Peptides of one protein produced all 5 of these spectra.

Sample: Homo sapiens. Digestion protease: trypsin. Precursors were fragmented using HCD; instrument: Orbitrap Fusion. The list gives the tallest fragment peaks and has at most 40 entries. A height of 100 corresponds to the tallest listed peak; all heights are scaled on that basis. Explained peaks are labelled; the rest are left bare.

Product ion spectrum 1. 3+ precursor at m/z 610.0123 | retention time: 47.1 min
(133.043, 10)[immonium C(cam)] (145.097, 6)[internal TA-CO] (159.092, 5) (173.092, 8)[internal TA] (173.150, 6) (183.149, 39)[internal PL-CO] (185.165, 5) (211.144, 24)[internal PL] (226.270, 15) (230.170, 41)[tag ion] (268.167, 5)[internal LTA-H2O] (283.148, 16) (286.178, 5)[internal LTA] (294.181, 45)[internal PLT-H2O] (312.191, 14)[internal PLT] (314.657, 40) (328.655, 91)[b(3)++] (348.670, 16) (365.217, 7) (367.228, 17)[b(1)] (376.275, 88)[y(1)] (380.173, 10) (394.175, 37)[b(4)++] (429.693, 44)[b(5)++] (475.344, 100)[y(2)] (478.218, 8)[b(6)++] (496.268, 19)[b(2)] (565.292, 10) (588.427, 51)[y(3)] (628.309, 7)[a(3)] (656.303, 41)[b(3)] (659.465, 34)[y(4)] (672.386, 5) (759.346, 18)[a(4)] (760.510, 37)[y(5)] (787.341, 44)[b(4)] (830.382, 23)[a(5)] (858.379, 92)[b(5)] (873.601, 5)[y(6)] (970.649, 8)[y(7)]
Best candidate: [TMT6plex]-HEC[Carbamidomethyl]MAPLTALVK[TMT6plex] (secure)

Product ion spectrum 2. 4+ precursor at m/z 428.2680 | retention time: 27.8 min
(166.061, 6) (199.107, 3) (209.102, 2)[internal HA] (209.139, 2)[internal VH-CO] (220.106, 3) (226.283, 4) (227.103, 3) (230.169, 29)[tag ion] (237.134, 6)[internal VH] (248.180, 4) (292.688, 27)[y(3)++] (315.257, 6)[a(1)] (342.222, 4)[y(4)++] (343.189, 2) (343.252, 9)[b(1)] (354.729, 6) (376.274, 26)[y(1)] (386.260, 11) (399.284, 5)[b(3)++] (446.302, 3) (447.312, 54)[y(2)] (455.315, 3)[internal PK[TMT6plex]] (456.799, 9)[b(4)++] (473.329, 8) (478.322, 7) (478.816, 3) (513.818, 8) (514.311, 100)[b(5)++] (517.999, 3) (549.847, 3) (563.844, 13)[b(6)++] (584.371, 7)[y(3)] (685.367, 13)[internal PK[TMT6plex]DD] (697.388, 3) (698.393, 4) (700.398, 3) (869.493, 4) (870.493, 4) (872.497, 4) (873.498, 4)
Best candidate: [TMT6plex]-LPK[TMT6plex]DDVHAK[TMT6plex] (secure)

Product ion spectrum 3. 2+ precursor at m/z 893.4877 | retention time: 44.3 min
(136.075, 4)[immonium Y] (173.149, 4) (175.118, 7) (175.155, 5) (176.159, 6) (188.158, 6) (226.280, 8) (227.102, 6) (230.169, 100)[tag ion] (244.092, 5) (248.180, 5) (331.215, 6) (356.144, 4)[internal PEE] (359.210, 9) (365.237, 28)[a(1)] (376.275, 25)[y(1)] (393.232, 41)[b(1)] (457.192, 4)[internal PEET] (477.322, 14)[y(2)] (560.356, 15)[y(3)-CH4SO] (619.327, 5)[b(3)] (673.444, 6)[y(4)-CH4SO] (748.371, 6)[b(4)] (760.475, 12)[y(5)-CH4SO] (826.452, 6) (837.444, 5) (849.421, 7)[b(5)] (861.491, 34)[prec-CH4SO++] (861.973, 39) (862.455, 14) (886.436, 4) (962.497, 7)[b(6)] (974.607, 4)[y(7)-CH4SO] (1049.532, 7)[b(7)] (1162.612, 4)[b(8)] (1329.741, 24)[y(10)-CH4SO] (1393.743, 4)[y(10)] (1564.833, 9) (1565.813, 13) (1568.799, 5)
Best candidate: [TMT6plex]-YPEETLSLM[Oxidation]TK[TMT6plex] (secure)

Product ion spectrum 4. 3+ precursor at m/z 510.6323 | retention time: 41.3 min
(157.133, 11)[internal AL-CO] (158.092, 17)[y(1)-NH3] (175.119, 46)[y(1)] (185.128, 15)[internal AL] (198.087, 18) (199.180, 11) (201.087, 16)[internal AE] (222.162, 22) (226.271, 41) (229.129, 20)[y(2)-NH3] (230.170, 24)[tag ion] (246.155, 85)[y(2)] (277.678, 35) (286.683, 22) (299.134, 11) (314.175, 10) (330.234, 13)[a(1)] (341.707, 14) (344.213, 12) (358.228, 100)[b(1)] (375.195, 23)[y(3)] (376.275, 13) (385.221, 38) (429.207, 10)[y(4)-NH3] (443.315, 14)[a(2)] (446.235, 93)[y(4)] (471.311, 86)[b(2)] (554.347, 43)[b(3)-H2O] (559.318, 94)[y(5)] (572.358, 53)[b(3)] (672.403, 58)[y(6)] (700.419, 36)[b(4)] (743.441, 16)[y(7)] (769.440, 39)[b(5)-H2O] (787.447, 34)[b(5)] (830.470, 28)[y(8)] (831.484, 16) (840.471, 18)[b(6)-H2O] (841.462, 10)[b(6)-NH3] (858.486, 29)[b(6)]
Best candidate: [TMT6plex]-QITQSALLAEAR (secure)

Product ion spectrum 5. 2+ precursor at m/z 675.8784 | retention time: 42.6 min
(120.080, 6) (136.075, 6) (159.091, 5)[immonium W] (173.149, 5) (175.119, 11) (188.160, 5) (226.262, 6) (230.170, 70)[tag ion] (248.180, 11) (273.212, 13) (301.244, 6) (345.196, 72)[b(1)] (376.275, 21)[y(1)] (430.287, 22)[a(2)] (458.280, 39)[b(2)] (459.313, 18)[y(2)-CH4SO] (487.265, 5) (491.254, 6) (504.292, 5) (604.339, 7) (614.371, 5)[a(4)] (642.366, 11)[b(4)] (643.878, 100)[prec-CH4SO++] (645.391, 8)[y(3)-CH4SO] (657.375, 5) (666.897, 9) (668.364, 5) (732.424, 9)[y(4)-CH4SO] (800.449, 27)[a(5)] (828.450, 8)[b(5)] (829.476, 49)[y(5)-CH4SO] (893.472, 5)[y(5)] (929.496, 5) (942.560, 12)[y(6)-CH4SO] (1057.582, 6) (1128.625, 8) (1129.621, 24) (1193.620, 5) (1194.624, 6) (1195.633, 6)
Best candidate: [TMT6plex]-DLPSWM[Oxidation]K[TMT6plex] (secure)

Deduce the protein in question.
DNA-dependent protein kinase catalytic subunit (PRKDC, P78527).